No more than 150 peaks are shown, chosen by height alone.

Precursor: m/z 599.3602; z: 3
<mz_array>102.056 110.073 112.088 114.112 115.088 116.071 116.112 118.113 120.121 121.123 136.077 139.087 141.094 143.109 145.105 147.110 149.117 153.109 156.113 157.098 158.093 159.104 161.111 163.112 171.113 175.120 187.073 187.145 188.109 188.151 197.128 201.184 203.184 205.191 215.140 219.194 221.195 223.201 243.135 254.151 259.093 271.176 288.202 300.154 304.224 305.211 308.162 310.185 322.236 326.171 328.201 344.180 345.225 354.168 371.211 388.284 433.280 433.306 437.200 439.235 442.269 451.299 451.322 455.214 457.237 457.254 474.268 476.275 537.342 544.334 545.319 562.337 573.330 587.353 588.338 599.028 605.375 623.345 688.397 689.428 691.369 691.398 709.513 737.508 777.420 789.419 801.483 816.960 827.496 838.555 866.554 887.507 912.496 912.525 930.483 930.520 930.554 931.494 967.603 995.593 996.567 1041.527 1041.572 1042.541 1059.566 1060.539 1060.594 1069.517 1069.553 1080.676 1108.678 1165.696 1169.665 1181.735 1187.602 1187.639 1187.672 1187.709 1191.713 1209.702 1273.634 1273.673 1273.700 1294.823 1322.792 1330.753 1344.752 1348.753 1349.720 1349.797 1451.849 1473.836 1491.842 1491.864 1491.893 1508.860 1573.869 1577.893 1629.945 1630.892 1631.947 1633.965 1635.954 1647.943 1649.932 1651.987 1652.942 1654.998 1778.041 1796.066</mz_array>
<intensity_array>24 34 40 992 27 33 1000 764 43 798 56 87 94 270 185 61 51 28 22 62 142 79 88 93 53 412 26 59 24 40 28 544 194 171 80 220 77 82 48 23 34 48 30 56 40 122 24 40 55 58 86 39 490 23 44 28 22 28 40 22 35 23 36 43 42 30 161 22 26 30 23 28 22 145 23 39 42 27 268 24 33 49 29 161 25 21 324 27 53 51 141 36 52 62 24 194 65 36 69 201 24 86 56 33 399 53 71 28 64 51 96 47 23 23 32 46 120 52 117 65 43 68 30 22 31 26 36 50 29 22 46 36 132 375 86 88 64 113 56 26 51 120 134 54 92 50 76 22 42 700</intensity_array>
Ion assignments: 175.120 (y1 +R); 288.202 (y2 +I); 345.225 (y3 +G); 474.268 (y4 +E); 587.353 (y5 +L); 688.397 (y6 +T); 801.483 (y7 +L); 930.520 (y8 +E); 1059.566 (y9 +E); 737.508 (b1 +[+304.2054]-K[+304.2054]); 866.554 (b2 +E); 995.593 (b3 +E); 1108.678 (b4 +L); 605.375 (b5^2 +T); 1322.792 (b6 +L); 1451.849 (b7 +E); 1508.860 (b8 +G); 158.093 (y1-17); 271.176 (y2-17); 328.201 (y3-17); 457.237 (y4-17); 912.525 (y8-18); 457.254 (y8-17^2); 1041.572 (y9-18); 1191.713 (b5-18); 1491.842 (b8-17); 709.513 (a1); 838.555 (a2); 967.603 (a3); 1294.823 (a6); 1796.066 (parent); 300.154 (LEG internal); 326.171 (ELT-18 internal); 344.180 (ELT internal); 102.056 (immonium E); 305.211 (cleaved tag); 114.112 (reporter); 116.112 (reporter); 118.113 (reporter); 120.121 (reporter); 121.123 (reporter)
Peptide candidates:
1) [+304.2054]-K[+304.2054]EELTLEGIR	99%
Molecular formula: C65[13C]14H138N20[15N]2O24
Mass error: -4.3 ppm
Intensity explained: 56%
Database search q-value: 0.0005
Species: Felis catus
Measured neutral mass: 1795.059 Da

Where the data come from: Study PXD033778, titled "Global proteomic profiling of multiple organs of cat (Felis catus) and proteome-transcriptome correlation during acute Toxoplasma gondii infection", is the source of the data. The analysed material came from Felis catus. Peptides were generated by digestion with trypsin. For these measurements the instrument was TripleTOF 5600.